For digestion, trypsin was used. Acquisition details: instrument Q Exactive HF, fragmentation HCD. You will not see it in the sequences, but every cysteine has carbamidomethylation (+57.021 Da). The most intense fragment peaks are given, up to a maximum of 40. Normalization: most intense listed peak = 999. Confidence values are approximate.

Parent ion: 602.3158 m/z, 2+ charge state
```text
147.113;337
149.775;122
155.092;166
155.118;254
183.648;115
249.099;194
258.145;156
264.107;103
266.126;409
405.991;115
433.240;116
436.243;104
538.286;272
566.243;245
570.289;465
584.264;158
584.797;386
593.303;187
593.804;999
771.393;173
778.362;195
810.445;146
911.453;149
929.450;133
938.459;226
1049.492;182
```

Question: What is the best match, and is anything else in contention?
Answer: [Delta:H(2)C(2)]-KGTLTEDGTQK - good

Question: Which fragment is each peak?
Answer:
  147.113 y1+
  155.118 b1+
  258.145 y2-NH3+
  266.126 y5-NH3++
  433.240 y4+
  593.303 parent-H2O++
  593.804 parent-NH3++
  771.393 b7+
  778.362 y7+
  911.453 b9-H2O+
  929.450 b9+
  1049.492 y10+

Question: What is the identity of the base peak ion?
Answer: You are looking at parent-NH3++ at m/z 593.804, which corresponds to the whole peptide after loss of ammonia.

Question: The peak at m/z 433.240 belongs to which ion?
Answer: The signal at m/z 433.240 corresponds to y4+, namely the last 4 residues (GTQK), charge 1+.